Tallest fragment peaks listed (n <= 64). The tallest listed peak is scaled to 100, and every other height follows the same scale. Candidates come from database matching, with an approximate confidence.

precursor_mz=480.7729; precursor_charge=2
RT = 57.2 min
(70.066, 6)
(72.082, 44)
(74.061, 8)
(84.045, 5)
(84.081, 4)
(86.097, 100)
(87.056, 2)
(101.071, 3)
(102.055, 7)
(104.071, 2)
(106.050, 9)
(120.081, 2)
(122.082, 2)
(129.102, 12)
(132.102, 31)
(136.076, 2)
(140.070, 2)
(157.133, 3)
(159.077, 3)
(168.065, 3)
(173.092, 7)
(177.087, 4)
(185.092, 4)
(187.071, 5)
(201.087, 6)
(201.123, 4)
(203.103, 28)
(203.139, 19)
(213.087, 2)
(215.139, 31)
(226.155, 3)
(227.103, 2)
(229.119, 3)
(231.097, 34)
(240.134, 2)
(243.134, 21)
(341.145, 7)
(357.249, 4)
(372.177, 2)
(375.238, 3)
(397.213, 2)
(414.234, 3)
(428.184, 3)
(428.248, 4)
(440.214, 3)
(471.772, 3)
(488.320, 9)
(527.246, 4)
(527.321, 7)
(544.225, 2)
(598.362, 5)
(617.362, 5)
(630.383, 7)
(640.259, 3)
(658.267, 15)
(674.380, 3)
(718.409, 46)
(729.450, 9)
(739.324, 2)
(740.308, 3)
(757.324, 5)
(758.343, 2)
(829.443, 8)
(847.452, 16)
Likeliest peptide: IETELRSL
Posterior probability: 99%
Other possibilities: none found
Modified residues: none
Theoretical neutral mass: 959.5288 Da
Precursor mass error: +2.6 ppm
Cleavages seen: 6 of 7
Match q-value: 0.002
Protein: WD repeat-containing protein 36 (WDR36, Q8NI36)
Residues: 799-806
Organism: Homo sapiens
Observed mass: 959.531 Da
Residues whose order the peaks leave open: R6-S7
Peak identities: 86.097 = imm(L/I); 718.409 = y6; 231.097 = internal ET; 132.102 = y1; 215.139 = a2; 203.103 = internal ET-CO; 243.134 = b2; 847.452 = y7; 488.320 = y4; 829.443 = b7; 74.061 = imm(T); 102.055 = imm(E); 617.362 = y5; 84.045 = imm(E-H2O); 201.123 = y2-H2O; 375.238 = y3; 471.772 = p-H2O²⁺; 213.087 = internal ET-H2O

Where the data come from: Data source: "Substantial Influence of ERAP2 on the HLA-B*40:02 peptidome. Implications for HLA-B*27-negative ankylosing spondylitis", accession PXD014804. Material from Homo sapiens was analysed. Sample details: strain: HMy2.C1R transfected with HLA-B*40:02; material: B lymphoblastoid cells; extract: HLA class I-bound peptides (W6/32 immunoaffinity, acid elution). Which protease was used? None; the peptides were measured undigested. For these measurements the instrument was Q Exactive and fragmentation was done by HCD.